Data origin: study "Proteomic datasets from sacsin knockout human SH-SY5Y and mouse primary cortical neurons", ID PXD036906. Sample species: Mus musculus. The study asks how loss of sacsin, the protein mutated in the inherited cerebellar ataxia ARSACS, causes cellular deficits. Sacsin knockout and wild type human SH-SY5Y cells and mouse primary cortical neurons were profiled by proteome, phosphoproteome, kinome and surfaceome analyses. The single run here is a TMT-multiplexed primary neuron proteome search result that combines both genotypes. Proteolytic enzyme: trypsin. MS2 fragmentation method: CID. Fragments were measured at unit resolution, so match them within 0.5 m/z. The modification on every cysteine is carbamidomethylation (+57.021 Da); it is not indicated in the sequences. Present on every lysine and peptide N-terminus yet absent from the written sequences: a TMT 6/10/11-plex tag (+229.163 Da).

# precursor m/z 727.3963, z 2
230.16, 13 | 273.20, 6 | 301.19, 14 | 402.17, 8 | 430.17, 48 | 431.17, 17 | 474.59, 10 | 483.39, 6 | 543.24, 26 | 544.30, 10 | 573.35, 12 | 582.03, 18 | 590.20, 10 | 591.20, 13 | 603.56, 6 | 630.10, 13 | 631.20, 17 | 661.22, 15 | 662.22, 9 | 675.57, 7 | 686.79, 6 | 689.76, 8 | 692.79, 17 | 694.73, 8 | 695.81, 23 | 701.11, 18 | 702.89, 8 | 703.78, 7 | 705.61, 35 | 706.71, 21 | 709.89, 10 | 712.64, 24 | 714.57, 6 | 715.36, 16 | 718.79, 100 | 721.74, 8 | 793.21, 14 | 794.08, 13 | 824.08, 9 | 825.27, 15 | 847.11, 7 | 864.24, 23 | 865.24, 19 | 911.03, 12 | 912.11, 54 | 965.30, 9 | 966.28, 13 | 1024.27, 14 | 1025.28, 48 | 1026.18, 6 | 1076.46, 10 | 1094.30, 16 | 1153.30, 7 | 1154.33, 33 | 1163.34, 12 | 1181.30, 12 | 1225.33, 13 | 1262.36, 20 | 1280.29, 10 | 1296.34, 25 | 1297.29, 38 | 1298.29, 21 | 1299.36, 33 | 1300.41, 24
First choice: AELSYATQSVR (99%)
PTMs: only the fixed ones | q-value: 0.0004 | Source protein: Myosin phosphatase Rho-interacting protein (Mprip, Q5SWZ5) | Residues: 1512-1522 | Species: Mus musculus
Assigned peaks: [(273.20, "a1"), (301.19, "b1"), (402.17, "a2"), (430.17, "b2"), (431.17, "b2 M+1"), (543.24, "b3"), (544.30, "b3 M+1"), (590.20, "y5"), (630.10, "b4"), (661.22, "y6"), (718.79, "p-H2O^2"), (793.21, "b5"), (864.24, "b6"), (965.30, "b7"), (1024.27, "y9"), (1076.46, "b8-NH3"), (1153.30, "y10")]